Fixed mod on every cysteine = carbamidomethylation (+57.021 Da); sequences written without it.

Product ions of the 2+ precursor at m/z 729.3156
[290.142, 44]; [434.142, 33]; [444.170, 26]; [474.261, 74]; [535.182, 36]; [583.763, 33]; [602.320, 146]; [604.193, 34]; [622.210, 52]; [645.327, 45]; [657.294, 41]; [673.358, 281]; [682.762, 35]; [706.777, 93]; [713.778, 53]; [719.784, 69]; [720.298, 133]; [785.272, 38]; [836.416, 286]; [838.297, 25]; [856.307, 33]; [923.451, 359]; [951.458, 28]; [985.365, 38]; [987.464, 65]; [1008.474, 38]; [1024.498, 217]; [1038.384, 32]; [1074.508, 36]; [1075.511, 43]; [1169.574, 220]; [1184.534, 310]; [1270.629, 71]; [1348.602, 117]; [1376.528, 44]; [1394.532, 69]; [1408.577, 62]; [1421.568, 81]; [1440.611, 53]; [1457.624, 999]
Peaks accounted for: y2 = 290.142; y4 = 474.261; b5 = 535.182; y10-H2O^2 = 583.763; y5 = 602.320; b6-H2O = 604.193; b6 = 622.210; y11^2 = 657.294; y6 = 673.358; p-H2O^2 = 720.298; b7 = 785.272; y7 = 836.416; b8-H2O = 838.297; b8 = 856.307; y8 = 923.451; y9 = 1024.498; b10-NH3 = 1038.384; y10 = 1184.534; p = 1457.624
Shortlist:
#1 SGECTSYAQALDR [very strong, 99%]
Chemical formula: C58H92N18O24S; Mass error: -5.9 ppm; Intensity explained: 71%; Cleavages seen: 9 of 12; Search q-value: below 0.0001; Protein match: Uncharacterized protein (PDIGIT_LOCUS14112, A0A9W4XWI7); Protein positions: 64-76; Residues the ladder does not order: S1-G2, A10-L11, D12-R13

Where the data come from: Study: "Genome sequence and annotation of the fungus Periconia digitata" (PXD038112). The biological source of the sample is Periconia digitata. Proteomic data were generated to support genome annotation of the fungus Periconia digitata, grown in several liquid media. Mycelium proteins were extracted sequentially with different buffers and analysed by LC-MS/MS. The sample: strain: Y3 (CNCM I-4278); material: mycelium. The enzyme used for digestion was trypsin. Instrument used: timsTOF Pro.